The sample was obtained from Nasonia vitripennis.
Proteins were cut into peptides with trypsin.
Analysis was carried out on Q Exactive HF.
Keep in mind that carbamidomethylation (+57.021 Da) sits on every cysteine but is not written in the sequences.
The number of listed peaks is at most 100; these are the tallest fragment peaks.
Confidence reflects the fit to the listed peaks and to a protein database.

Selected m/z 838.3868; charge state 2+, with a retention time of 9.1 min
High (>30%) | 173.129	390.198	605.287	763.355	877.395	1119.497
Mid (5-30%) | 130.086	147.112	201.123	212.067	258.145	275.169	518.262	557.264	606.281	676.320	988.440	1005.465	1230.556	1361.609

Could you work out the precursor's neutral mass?
1674.759 Da, the result of (m/z minus 1.00728) times 2.

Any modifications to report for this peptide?
No modification to report.

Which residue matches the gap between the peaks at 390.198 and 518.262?
Here the gap is 128.064, a match for glutamine (Q) with its residue mass of 128.059.

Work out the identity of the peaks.
y1-NH3 at 130.09; y1 at 147.11; a2 at 173.13; b2 at 201.12; y2-NH3 at 258.15; y2 at 275.17; y3 at 390.20; y4 at 518.26; b5 at 557.26; y5 at 605.29; y6 at 676.32; y7 at 763.36; y8 at 877.40; y9-NH3 at 988.44; y9 at 1005.47; y10 at 1119.50; y12 at 1361.61

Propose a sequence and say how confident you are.
SLNNQNQNSASQDQK
Confidence in the match: 0.99
Other contenders: none

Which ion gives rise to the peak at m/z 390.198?
The peak at m/z 390.198 is the ion y3, which here means the last 3 residues (DQK), charge 1+.

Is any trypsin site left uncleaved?
Zero missed sites.